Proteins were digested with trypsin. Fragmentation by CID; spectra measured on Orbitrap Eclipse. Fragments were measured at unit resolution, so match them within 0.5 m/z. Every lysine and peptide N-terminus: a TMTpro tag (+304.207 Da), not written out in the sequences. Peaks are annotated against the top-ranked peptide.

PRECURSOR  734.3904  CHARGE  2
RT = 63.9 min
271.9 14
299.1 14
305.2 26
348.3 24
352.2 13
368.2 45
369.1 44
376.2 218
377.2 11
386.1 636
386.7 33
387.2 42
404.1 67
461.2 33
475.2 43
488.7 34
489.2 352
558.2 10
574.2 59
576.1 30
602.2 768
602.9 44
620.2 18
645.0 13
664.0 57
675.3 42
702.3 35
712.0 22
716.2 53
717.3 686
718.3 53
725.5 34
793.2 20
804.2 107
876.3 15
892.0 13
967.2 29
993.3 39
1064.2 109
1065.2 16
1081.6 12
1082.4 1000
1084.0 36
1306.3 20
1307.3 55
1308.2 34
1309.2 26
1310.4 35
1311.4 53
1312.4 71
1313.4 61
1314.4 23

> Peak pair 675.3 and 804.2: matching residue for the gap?
A gap of 128.9 fits glutamate (E), residue mass 129.0.

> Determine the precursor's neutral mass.
The value is 1466.766 Da, the product of (m/z − 1.00728) and 2.

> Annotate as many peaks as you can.
386.1 -> y3 +PNR, 793.2 -> y6 +EYD, 993.3 -> y8 +TV, 1064.2 -> y9 +A, 404.1 -> b1 +V, 475.2 -> b2 +A, 576.1 -> b3 +T, 675.3 -> b4 +V, 804.2 -> b5 +E, 1082.4 -> b7 +YD, 368.2 -> y3-H2O, 558.2 -> b3-H2O, 376.2 -> a1, 1065.2 -> y9 13C

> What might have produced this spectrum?
VATVEYDPNR, probability 99%

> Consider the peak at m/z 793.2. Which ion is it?
The signal at m/z 793.2 is annotated y6: the last 6 residues (EYDPNR), charge 1+.